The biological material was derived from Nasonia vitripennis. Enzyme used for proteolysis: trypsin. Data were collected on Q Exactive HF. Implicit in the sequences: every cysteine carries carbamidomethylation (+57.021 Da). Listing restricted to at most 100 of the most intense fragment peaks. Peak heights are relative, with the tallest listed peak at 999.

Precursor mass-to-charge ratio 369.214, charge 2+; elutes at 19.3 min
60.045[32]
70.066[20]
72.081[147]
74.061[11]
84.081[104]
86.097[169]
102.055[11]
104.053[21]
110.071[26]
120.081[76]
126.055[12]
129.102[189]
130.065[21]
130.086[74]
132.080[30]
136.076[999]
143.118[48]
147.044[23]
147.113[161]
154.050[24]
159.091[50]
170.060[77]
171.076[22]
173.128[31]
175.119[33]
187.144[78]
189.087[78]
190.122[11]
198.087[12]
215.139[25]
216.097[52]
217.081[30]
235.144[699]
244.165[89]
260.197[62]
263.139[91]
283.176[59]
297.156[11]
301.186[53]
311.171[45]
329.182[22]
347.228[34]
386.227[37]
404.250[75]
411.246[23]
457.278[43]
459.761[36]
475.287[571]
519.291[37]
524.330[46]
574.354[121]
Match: YVAGSIK
Confidence: 99%
Other contenders: none found
Modifications: none
Calculated mass: 736.4119 Da
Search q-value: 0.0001
Protein: Fructose-bisphosphate aldolase (100118253, A0A7M7Q3V4)
Location: 345-351
Taxon: Nasonia vitripennis
Identified fragments: imm. Y = 136.08 | a2 = 235.14 | y5 = 475.29 | y1-H2O = 129.10 | imm. L/I = 86.10 | y1 = 147.11 | imm. V = 72.08 | y6 = 574.35 | imm. K-NH3 = 84.08 | b2 = 263.14 | y4 = 404.25 | y1-NH3 = 130.09 | y2 = 260.20 | int. AGS = 216.10 | y5-H2O = 457.28 | y3 = 347.23 | imm. S = 60.05 | int. AGSI = 329.18 | int. AGS-H2O = 198.09